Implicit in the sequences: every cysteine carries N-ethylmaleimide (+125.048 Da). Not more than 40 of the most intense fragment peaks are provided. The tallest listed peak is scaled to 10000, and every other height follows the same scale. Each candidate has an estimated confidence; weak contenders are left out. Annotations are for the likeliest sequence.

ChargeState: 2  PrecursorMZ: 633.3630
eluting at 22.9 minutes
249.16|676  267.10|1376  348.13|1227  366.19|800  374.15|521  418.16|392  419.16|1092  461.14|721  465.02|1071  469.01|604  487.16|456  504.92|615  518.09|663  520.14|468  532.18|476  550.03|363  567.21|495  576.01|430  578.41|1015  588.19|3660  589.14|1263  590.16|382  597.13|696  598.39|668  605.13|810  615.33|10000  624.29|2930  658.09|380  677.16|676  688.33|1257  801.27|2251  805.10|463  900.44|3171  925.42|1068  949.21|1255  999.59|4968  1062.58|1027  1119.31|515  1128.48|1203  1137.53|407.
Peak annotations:
mz,ion
374.15,y4
461.14,y5 +S
688.33,y7 +VQ
801.27,y8 +L
900.44,y9 +V
999.59,y10 +V
1128.48,y11 +E
267.10,b2 +HE
366.19,b3 +V
465.02,b4 +V
578.41,b5 +L
677.16,b6 +V
949.21,b9 +QSG
1062.58,b10 +I
1119.31,b11 +G
249.16,b2-H2O
348.13,b3-H2O
624.29,parent-H2O 2+
Call: HEVVLVQSGIGK (confidence 99%)
Modified residues: none
Theoretical neutral mass: 1264.7139 Da
Error: -2.0 ppm
Explained intensity: 51%
Bond coverage: 11 of 11
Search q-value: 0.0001
Order not fixed by the main ion series: none

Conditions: Proteins were proteolysed with trypsin. Instrument = Orbitrap Fusion Lumos; fragmentation = CID. The fragment scans are low resolution (about ±0.5 m/z).